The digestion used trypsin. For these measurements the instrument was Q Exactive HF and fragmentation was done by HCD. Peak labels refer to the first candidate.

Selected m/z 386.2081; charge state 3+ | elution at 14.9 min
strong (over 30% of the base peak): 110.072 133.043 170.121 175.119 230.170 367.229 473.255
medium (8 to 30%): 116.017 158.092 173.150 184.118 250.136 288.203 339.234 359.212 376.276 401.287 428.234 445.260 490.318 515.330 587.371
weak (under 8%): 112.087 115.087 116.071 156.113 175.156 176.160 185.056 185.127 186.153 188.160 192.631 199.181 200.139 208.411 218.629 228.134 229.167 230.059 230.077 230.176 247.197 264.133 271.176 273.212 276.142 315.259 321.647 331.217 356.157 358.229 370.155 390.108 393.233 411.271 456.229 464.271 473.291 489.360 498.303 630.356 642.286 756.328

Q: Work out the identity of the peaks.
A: y1 (175.12); y2 (288.20); y3 (401.29); y4 (515.33); y5 (630.36); b1 (367.23); b1++ (184.12); b2++ (264.13); b3 (642.29); b3++ (321.65); b4 (756.33); y1-NH3 (158.09); y2-NH3 (271.18); y3-NH3++ (192.63); y4-NH3 (498.30); b4-NH3++ (370.16); a1 (339.23); internal C[Carbamidomethyl]DN (390.11); imm(H) (110.07); imm(R-NH3) (112.09); imm(C(cam)) (133.04); cleaved tag (230.17)

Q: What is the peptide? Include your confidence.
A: [TMT6plex]-HC[Carbamidomethyl]DNLLR (99%)